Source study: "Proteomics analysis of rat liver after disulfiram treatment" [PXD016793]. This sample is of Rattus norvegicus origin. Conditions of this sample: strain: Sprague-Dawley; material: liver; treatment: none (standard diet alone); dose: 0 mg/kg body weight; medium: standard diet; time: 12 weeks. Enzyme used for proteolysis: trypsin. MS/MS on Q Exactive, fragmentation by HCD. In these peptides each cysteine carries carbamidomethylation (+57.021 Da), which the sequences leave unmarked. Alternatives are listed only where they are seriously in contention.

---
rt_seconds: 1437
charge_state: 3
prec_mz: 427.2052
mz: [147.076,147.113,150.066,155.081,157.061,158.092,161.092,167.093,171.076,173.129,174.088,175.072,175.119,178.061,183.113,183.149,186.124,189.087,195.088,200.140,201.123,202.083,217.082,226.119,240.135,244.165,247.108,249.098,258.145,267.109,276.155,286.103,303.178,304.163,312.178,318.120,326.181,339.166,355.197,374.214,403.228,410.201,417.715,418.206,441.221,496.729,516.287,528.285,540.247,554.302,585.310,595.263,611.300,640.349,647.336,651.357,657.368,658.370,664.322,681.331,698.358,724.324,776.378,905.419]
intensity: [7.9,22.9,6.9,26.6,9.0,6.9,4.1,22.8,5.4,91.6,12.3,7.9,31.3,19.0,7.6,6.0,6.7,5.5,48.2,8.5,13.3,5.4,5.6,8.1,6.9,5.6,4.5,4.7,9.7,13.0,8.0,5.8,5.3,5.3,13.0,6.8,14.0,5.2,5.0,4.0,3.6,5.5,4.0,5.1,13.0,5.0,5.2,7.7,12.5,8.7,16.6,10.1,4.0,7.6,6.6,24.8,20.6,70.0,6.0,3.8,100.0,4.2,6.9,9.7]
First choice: SLSSEENKEEK (99%)
Modifications: none
Molecular formula: C51H86N14O24
Theoretical neutral mass: 1278.5939 Da
Intensity explained: 22%
Precursor neutral mass: 1278.594 Da
Assignments: y1 (147.113) | a2 (173.129) | b2-H2O (183.113) | b2 (201.123) | y2-H2O (258.145) | y2 (276.155) | y8 2+ (496.729) | y9 2+ (540.247) | y5 (647.336) | y6 (776.378) | y7 (905.419)